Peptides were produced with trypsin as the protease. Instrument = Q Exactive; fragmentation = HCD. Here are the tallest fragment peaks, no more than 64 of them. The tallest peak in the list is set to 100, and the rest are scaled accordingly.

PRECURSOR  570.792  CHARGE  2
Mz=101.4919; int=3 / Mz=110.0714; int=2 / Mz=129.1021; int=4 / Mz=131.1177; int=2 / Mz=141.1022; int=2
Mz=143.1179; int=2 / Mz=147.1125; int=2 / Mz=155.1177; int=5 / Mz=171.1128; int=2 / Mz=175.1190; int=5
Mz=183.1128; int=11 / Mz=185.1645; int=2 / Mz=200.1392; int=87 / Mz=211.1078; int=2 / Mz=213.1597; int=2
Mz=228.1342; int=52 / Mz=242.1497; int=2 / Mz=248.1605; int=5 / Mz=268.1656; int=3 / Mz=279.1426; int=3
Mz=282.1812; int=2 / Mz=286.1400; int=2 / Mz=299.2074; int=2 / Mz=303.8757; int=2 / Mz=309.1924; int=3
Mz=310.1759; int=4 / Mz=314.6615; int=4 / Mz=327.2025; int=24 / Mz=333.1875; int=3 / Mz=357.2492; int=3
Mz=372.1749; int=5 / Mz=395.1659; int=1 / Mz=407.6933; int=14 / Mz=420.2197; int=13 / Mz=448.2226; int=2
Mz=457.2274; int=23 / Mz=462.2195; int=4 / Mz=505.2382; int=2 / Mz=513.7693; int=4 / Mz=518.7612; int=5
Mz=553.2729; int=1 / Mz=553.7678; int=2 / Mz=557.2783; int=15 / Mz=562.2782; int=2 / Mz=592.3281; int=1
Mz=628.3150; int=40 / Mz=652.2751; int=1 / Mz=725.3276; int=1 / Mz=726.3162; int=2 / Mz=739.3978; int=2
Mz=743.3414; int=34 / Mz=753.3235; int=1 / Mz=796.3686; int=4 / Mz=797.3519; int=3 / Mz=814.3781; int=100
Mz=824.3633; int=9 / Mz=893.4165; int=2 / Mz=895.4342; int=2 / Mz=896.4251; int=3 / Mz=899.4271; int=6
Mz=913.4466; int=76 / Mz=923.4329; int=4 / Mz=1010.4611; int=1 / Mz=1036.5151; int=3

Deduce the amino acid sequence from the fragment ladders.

The 2+ precursor ion, m/z 570.792, has neutral mass 1139.569 Da.

y series (read from the C-terminus; start 19.018, water plus a proton):
y1 175.1190: +156.1012 = R
y3 333.1875: +158.0685 = a mass that would fit A + S, or G + T
y4 420.2197: +87.0322 = S
y5 557.2783: +137.0586 = H
y6 628.3150: +71.0367 = A
y7 743.3414: +115.0264 = a gap consistent with D
y8 814.3781: +71.0367 = A
y9 913.4466: +99.0685 = V
The whole peptide (MH+) lies 227.13 above the last y ion, matching a mass that would fit A + R, or L/I + N, or Q + V

In the b series, reading runs from the N-terminus and begins at a proton (1.007):
b2 228.1342: +227.1269 = a mass that would fit A + R, or L/I + N, or Q + V
b3 327.2025: +99.0683 = V
b? 895.4342: +568.2317 = residues not identified by this step
Gap between the last b ion and the whole peptide (MH+, less water): 227.13 = a mass that would fit A + R, or L/I + N, or Q + V

Across the two ladders, b 895.4342 to the complement of y 333.1875: 87.04 = S
Across the two ladders, b 895.4342 to the complement of y 175.1190: 71.03 = A

Result: [gap 227.1269]VA[gap 115.0264]AHSSAR, incomplete where a mass is shown.

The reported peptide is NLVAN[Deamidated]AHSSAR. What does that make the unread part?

227.1269 = NL (calculated 227.127)
115.0264 = N[Deamidated] (calculated 115.027)
The whole peptide comes to 1139.568 Da, against 1139.569 measured.

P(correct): 99%
Labelled peaks: 110.07 immonium H, 143.12 int(VA-CO), 171.11 int(VA), 175.12 y1, 185.16 int(LV-CO), 200.14 a2, 211.11 b2-NH3, 213.16 int(LV), 228.13 b2, 279.14 y5(2+), 286.14 int(VAN[Deamidated]), 299.21 a3, 309.19 b3-H2O, 310.18 b3-NH3, 314.66 y6(2+), 327.20 b3, 333.19 y3, 372.17 y7(2+), 395.17 int(AN[Deamidated]AH), 407.69 y8(2+), 420.22 y4, 457.23 y9(2+), 513.77 y10(2+), 557.28 y5, 562.28 precursor-NH3(2+), 628.32 y6, 725.33 y7-H2O, 726.32 y7-NH3, 743.34 y7, 796.37 y8-H2O, 797.35 y8-NH3, 814.38 y8, 895.43 b9, 896.43 y9-NH3, 913.45 y9